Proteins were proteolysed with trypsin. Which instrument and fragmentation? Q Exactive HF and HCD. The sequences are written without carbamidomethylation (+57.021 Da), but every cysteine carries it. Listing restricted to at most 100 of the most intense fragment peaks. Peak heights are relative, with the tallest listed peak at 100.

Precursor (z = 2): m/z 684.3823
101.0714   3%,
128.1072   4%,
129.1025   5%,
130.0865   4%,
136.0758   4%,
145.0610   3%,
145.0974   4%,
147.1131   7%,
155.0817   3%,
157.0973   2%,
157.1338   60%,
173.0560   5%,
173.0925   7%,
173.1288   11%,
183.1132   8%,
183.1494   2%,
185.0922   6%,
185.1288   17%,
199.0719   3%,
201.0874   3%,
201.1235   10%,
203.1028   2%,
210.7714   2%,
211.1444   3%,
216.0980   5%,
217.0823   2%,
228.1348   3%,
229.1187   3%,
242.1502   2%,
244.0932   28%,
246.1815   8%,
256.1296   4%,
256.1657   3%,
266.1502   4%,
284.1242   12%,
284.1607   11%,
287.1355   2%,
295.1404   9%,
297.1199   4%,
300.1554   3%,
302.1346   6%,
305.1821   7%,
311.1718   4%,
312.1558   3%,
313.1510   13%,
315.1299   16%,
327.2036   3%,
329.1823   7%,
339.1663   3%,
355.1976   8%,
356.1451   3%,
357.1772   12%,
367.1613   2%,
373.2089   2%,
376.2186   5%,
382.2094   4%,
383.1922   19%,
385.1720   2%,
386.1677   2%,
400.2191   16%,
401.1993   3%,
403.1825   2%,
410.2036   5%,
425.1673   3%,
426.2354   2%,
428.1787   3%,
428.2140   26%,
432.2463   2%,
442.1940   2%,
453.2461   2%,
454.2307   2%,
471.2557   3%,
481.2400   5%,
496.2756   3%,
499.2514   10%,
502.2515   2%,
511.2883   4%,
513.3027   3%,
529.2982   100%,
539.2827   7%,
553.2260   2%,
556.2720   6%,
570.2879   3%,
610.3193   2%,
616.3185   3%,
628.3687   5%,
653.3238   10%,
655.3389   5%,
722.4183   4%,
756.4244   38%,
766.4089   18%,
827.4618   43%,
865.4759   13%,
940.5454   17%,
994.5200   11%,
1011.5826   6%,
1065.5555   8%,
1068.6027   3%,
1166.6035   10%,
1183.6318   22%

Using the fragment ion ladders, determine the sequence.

At charge 2+, a precursor m/z of 684.3823 gives a neutral mass of 1366.750 Da.

For the y series, read from the C-terminus and start from water plus a proton (19.018):
y1 147.1131: +128.0953 = K
y2 246.1815: +99.0684 = V
y(n) 432.2463: +186.0648 = tentatively W, or A + D, or E + G, order unknown
y(n) 529.2982: +97.0519 = P
y(n) 628.3687: +99.0705 = V
y(n) 756.4244: +128.0557 = tentatively Q, or A + G, order unknown
y(n) 827.4618: +71.0374 = A
y(n) 940.5454: +113.0836 = L/I
y(n) 1011.5826: +71.0372 = A
y(n) 1068.6027: +57.0201 = G
y(n) 1183.6318: +115.0291 = tentatively D
From the last y ion to the intact peptide (MH+): 184.13 = tentatively A + L/I, order unknown

With a proton (1.007) as the starting point, the b ladder from the N-terminus reads:
b2 185.1288: +184.1215 = tentatively A + L/I, order unknown
b3 300.1554: +115.0266 = tentatively D
b4 357.1772: +57.0218 = G
b5 428.2140: +71.0368 = A

Result: [184.1215][115.0266]GALA[128.0557]VP[186.0648]VK, incomplete where a mass is shown. Read L as L or I.

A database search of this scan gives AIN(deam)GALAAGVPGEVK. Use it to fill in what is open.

184.1215 = AI (calculated 184.121)
115.0266 = N(deam) (calculated 115.027)
128.0557 = AG (calculated 128.059)
186.0648 = GE (calculated 186.064)
Whole peptide: calculated 1366.746 Da, measured 1366.750.

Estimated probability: 99%
Ion assignments: {"129.1025": "y1-H2O", "130.0865": "y1-NH3", "145.0610": "int. N(deam)G-CO", "147.1131": "y1", "155.0817": "int. PG", "157.0973": "int. GV", "157.1338": "a2", "173.0560": "int. N(deam)G", "185.1288": "b2", "201.1235": "int. IN(deam)-CO", "228.1348": "int. AGV", "229.1187": "int. IN(deam)", "242.1502": "int. GAL", "244.0932": "int. N(deam)GA", "246.1815": "y2", "256.1657": "int. ALA", "284.1242": "int. PGE", "300.1554": "b3", "311.1718": "int. GVPG", "327.2036": "int. ALAA", "329.1823": "a4", "339.1663": "b4-H2O", "357.1772": "b4", "383.1922": "int. VPGE", "400.2191": "a5", "410.2036": "b5-H2O", "428.2140": "b5", "432.2463": "y4", "511.2883": "y5-H2O", "529.2982": "y5", "628.3687": "y6", "756.4244": "y8", "827.4618": "y9", "940.5454": "y10", "1011.5826": "y11", "1068.6027": "y12", "1166.6035": "y13-NH3", "1183.6318": "y13"}